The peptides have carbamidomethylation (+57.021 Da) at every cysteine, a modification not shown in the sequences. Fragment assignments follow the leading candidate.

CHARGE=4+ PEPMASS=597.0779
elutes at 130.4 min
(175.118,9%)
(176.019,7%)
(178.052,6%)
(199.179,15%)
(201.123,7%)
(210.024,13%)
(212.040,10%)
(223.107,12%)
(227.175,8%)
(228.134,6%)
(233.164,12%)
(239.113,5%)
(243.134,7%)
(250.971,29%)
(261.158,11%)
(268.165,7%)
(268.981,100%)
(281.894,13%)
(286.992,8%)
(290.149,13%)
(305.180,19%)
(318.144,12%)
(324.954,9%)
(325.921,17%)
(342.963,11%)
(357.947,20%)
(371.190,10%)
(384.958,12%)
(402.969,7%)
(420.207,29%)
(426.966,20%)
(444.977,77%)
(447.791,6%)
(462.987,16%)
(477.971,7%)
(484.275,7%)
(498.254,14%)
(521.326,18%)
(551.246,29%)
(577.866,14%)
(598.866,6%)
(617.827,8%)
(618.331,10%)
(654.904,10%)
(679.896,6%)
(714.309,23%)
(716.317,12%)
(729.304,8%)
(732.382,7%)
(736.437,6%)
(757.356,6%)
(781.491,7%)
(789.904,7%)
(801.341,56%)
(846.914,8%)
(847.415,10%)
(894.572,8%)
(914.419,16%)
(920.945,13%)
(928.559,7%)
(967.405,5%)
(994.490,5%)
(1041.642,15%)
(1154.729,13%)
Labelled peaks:
305.18	y(3) +GTK
420.21	y(4) +N[+0.9840]
551.25	y(5) +M
714.31	y(6) +Y
801.34	y(7) +S
914.42	y(8) +L
781.49	b(8)
894.57	b(9) +I
447.79	b(9)^2
1041.64	b(10) +F
521.33	b(10)^2
1154.73	b(11) +I
577.87	b(11)^2
654.90	b(13)^2 +PG
736.44	b(14)^2 +Y
268.17	internal PGI
318.14	internal PGY
Best hit: LKGKSPGIIFIPGYLSYMN[+0.9840]GTK (firm, 99%)
PTMs: deamidation on N19; Error: +0.5 ppm; Share of listed intensity explained: 31%; Backbone bonds with an ion: 11 of 21; From protein: Palmitoyl-protein thioesterase ABHD10, mitochondrial (ABHD10, Q9NUJ1); Species: Homo sapiens; Observed mass: 2384.282 Da

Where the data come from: Species listed for the study: Homo sapiens and Mus musculus. Peptides were generated by digestion with trypsin. Note that the instrument was Q Exactive.